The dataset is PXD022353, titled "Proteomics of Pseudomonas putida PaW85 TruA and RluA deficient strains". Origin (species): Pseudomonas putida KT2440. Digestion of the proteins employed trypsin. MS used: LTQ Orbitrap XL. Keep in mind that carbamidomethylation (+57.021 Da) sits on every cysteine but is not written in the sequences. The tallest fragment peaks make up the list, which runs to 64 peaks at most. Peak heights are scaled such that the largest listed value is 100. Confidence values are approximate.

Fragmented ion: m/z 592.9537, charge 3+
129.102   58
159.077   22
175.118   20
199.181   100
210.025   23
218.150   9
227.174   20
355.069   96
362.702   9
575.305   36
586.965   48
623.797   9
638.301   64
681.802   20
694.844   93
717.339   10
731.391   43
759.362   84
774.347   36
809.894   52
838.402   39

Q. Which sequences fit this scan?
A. TGTELCLYDRQHQR
Chance of being right: 99%

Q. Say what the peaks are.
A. 694.844 = y10²⁺ | 759.362 = y11²⁺ | 638.301 = y9²⁺ | 809.894 = y12²⁺ | 838.402 = y13²⁺ | 159.077 = b2 | 175.118 = y1 | 362.702 = y5²⁺

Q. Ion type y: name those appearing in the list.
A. y1, y5, y9, y10, y11, y12 and y13.

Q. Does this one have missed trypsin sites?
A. 1 (after R10).